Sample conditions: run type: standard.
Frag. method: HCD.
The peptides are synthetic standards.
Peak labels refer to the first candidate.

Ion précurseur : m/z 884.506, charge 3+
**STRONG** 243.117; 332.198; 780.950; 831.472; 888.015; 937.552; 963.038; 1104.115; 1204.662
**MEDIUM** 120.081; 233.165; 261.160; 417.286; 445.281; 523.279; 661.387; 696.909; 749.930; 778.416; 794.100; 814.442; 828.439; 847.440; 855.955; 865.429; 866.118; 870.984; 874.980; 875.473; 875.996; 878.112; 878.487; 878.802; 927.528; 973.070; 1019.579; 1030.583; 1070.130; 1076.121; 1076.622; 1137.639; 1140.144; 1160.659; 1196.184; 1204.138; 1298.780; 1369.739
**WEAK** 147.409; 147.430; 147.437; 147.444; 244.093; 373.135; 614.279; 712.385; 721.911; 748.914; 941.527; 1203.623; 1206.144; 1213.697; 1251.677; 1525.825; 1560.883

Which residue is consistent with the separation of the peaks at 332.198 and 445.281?
Here the gap is 113.083, a match for leucine or isoleucine (L/I) with its residue mass of 113.084.

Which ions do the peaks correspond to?
828.439 y6, 941.527 y7 +I, 1137.639 y9 +PV, 1251.677 y10 +N, 1560.883 y13 +PVL, 780.950 y13^2, 831.472 y14^2 +T, 888.015 y15^2 +I, 937.552 y16^2 +V, 973.070 y17^2 +A, 1030.583 y18^2 +D, 1104.115 y19^2 +F, 1160.659 y20^2 +I, 261.160 b2 +FL, 332.198 b3 +A, 445.281 b4 +I, 778.416 b7 +FDA, 1196.184 b21^2, 233.165 a2, 417.286 a4, 120.081 immonium F

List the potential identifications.
FLAIFDAVITPVLNPVIYTFRNK (99%)